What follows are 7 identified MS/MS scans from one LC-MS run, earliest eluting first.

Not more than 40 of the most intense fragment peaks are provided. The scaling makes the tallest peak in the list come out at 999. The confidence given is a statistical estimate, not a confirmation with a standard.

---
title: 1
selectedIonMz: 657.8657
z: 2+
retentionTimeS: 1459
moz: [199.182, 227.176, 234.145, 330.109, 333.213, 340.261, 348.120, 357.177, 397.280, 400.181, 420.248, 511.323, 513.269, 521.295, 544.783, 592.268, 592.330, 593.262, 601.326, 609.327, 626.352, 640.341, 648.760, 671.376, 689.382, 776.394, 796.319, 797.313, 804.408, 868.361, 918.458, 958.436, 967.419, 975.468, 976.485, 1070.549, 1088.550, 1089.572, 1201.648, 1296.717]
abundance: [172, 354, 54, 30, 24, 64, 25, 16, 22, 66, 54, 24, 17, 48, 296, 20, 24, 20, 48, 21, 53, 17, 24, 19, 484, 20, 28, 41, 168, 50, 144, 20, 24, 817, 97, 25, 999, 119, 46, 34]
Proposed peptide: ILLGNDPATSVSK (confidence 99%)
Mass error: -1.7 ppm
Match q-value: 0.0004
Peak assignments: 234.145 y2 +SK, 333.213 y3 +V, 420.248 y4 +S, 521.295 y5 +T, 592.330 y6 +A, 689.382 y7 +P, 804.408 y8 +D, 918.458 y9 +N, 975.468 y10 +G, 1088.550 y11 +L, 544.783 y11 2+, 1201.648 y12 +L, 601.326 y12 2+, 227.176 b2 +IL, 340.261 b3 +L, 397.280 b4 +G, 511.323 b5 +N, 626.352 b6 +D, 671.376 y7-H2O, 958.436 y10-NH3, 1070.549 y11-H2O, 609.327 b6-NH3, 199.182 a2, 357.177 internal PATS, 400.181 internal LGND, 976.485 y10 13C, 1089.572 y11 13C

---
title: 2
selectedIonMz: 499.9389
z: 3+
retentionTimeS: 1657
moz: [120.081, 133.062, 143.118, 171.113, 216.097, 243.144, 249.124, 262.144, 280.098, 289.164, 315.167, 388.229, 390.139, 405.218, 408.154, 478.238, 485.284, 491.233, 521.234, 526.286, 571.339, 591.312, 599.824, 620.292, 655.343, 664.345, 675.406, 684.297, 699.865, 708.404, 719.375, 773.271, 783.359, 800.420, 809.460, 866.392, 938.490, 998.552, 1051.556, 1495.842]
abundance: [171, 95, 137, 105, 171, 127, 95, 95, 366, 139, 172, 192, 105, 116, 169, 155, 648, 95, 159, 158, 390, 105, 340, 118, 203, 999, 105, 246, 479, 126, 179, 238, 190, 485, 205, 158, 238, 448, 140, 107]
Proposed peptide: VAEFLETHPIVDK (confidence 99%)
Mass error: +4.9 ppm
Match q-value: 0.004
Peak assignments: 262.144 y2 +DK, 571.339 y5 +PIV, 708.404 y6 +H, 809.460 y7 +T, 405.218 y7 2+, 938.490 y8 +E, 1051.556 y9 +L, 526.286 y9 2+, 599.824 y10 2+ +F, 664.345 y11 2+ +E, 699.865 y12 2+ +A, 171.113 b2 +VA, 591.312 y10-NH3 2+, 655.343 y11-H2O 2+, 143.118 a2, 120.081 immonium F

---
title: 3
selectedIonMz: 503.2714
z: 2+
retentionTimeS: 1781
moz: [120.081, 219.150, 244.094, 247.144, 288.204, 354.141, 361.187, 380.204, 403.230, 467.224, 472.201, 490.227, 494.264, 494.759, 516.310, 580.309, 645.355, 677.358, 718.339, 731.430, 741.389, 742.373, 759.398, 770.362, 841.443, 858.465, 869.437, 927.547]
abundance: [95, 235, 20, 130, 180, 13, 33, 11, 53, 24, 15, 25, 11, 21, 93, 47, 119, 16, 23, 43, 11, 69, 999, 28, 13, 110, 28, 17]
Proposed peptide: FVNELDLR (confidence 99%)
Mass error: -0.8 ppm
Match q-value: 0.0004
Peak assignments: 288.204 y2 +LR, 403.230 y3 +D, 516.310 y4 +L, 645.355 y5 +E, 759.398 y6 +N, 380.204 y6 2+, 858.465 y7 +V, 247.144 b2 +FV, 361.187 b3 +N, 490.227 b4 +E, 718.339 b6 +LD, 741.389 y6-H2O, 742.373 y6-NH3, 841.443 y7-NH3, 219.150 a2, 494.264 parent-H2O 2+, 494.759 parent-NH3 2+, 244.094 internal NE, 472.201 internal NELD, 120.081 immonium F

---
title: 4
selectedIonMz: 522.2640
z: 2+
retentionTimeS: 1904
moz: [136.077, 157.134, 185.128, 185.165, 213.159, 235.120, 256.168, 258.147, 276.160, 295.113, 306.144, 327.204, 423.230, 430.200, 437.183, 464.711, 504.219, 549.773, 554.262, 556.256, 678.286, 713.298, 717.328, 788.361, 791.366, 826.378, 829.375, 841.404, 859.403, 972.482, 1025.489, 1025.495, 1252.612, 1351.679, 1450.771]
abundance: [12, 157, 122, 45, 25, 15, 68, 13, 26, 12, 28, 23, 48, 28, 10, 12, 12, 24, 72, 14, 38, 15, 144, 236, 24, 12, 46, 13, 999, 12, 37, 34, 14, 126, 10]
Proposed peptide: AIAAYMFEK (confidence 99%)
Mass error: -2.2 ppm
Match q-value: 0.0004
Peak assignments: 276.160 y2 +EK, 423.230 y3 +F, 554.262 y4 +M, 717.328 y5 +Y, 788.361 y6 +A, 859.403 y7 +A, 430.200 y7 2+, 972.482 y8 +I, 185.128 b2 +AI, 256.168 b3 +A, 327.204 b4 +A, 258.147 y2-H2O, 841.404 y7-H2O, 157.134 a2, 295.113 internal YM, 306.144 internal AAY, 437.183 internal AAYM, 136.077 immonium Y

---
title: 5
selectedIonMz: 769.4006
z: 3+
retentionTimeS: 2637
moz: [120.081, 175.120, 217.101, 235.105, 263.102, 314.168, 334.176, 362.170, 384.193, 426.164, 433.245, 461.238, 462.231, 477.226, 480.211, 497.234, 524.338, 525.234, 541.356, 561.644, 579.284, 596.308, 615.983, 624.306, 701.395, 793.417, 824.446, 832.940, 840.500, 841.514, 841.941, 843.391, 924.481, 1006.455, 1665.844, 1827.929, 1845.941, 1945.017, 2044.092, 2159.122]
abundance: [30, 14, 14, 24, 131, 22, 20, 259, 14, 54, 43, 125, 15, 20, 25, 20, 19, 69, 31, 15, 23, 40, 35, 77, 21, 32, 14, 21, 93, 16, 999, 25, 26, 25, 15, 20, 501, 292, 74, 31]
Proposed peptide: FDVVYPSAQSLSGDGIEPLRR (confidence 90%)
Mass error: +4.2 ppm
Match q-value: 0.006
Peak assignments: 175.120 y1 +R, 541.356 y4 +PLR, 840.500 y7 +GIE, 793.417 y15 2+, 841.941 y16 2+ +P, 1845.941 y17 +Y, 1945.017 y18 +V, 2044.092 y19 +V, 2159.122 y20 +D, 263.102 b2 +FD, 362.170 b3 +V, 461.238 b4 +V, 624.306 b5 +Y, 524.338 y4-NH3, 1665.844 y16-NH3, 832.940 y16-H2O 2+, 1827.929 y17-H2O, 235.105 a2, 334.176 a3, 433.245 a4, 596.308 a5, 314.168 internal DVV, 384.193 internal PSAQ, 477.226 internal DVVY, 120.081 immonium F, 841.514 y7 13C

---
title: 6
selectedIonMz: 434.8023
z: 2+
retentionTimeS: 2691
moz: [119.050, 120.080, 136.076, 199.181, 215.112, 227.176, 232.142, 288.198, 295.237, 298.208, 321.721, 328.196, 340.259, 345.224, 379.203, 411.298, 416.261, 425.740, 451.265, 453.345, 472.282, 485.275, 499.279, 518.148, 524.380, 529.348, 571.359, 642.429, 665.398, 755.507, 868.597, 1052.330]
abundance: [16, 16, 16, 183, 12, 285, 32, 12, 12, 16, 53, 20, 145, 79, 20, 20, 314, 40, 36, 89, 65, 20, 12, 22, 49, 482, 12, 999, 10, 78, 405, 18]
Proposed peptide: LLLLALGR (confidence 99%)
Mass error: -0.6 ppm
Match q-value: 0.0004
Peak assignments: 232.142 y2 +GR, 345.224 y3 +L, 416.261 y4 +A, 529.348 y5 +L, 642.429 y6 +L, 321.721 y6 2+, 755.507 y7 +L, 227.176 b2 +LL, 340.259 b3 +L, 453.345 b4 +L, 524.380 b5 +A, 215.112 y2-NH3, 328.196 y3-NH3, 199.181 a2, 868.597 parent, 298.208 internal LLA, 411.298 internal LLLA

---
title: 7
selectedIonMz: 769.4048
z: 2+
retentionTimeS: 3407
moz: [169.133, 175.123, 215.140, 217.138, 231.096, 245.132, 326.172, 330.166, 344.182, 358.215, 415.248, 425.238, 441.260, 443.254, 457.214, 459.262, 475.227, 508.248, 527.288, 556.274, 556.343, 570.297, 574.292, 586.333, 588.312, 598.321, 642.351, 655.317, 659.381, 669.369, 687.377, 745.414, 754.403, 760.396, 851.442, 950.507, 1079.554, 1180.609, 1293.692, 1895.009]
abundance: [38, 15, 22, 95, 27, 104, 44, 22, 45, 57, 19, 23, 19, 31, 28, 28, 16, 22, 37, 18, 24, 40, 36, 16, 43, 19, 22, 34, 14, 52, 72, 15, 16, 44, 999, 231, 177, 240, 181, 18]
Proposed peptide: LMLTEVPVFAFDR (confidence 99%)
Mass error: -3.9 ppm
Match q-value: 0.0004
Peak assignments: 175.123 y1 +R, 508.248 y4 +AFD, 655.317 y5 +F, 754.403 y6 +V, 851.442 y7 +P, 950.507 y8 +V, 1079.554 y9 +E, 1180.609 y10 +T, 1293.692 y11 +L, 245.132 b2 +LM, 358.215 b3 +L, 459.262 b4 +T, 588.312 b5 +E, 687.377 b6 +V, 441.260 b4-H2O, 570.297 b5-H2O, 669.369 b6-H2O, 217.138 a2, 659.381 a6, 760.396 parent-H2O 2+, 215.140 internal LT, 231.096 internal TE, 326.172 internal EVP, 330.166 internal TEV, 344.182 internal LTE, 425.238 internal EVPV, 443.254 internal LTEV, 475.227 internal MLTE

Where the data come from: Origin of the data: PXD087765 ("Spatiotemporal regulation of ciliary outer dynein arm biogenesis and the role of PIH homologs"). Biological source: Trypanosoma brucei. YFP-IC1 captured on GFP-Trap beads (BioID2 baits on streptavidin beads); on-bead TCEP reduction, MMTS alkylation, overnight trypsin digestion, desalting; LC-MS/MS on TripleTOF 5600. Conditions of this sample: genotype: PIH1D1 RNAi knockdown. Protein digestion was performed with trypsin. What were the spectra measured on? TripleTOF 5600.